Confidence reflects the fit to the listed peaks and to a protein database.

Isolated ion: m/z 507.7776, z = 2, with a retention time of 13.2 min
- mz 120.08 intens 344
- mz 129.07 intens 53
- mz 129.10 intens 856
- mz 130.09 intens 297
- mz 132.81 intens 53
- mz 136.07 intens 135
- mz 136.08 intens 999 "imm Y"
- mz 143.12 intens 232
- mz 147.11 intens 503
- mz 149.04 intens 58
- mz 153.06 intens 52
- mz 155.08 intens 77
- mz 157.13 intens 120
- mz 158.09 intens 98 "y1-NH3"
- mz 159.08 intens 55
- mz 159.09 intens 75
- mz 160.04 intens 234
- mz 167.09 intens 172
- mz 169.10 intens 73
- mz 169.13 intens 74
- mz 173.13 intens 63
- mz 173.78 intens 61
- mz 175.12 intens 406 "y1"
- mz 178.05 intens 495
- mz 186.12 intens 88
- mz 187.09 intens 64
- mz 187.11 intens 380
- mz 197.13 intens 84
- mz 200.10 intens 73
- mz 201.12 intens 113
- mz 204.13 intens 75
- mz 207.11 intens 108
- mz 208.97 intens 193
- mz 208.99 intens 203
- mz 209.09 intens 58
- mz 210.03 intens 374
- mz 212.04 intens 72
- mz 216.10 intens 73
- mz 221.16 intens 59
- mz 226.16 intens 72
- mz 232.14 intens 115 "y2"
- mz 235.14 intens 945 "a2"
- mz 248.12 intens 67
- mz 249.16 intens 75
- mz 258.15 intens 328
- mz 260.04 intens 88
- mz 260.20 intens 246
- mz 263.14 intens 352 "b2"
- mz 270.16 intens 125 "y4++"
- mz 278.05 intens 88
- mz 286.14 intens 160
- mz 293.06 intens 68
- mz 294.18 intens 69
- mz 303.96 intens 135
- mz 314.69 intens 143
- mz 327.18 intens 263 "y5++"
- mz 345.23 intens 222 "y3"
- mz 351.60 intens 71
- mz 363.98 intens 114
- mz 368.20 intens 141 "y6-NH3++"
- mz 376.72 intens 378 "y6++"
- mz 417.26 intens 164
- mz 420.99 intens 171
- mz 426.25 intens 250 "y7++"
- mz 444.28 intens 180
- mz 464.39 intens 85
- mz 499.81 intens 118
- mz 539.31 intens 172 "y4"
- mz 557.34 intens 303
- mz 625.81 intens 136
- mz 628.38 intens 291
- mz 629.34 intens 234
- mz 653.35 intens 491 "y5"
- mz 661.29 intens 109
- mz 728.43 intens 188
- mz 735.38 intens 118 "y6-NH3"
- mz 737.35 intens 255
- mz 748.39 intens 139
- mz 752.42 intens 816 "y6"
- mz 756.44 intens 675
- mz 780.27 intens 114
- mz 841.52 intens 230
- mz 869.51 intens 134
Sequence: YVVNH(cam)LGR
Probability: 90%
Theoretical neutral mass: 1013.5407 Da; Precursor error: -0.0 ppm; Share of listed intensity explained: 34%; Cleavages seen: 7 of 7; Source protein: NADH dehydrogenase [ubiquinone] 1 alpha subcomplex subunit 9, mitochondrial (Ndufa9, Q9DC69); Protein positions: 68-75; Measured neutral mass: 1013.541 Da

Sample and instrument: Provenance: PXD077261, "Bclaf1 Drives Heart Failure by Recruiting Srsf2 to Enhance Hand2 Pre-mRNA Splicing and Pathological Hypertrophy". The sample under study is from Mus musculus. The study examines how Bclaf1 drives pathological cardiac hypertrophy and heart failure with reduced ejection fraction in mice, acting with the splicing factor Srsf2 on Hand2 pre-mRNA splicing. The two mass spectrometry runs are in-gel digests of stained protein bands, likely from a pull-down used to identify Bclaf1 interaction partners. Conditions of this sample: extract: gel band, in-gel tryptic digest. Enzyme: trypsin. The instrument was Q Exactive, and the fragmentation method was HCD.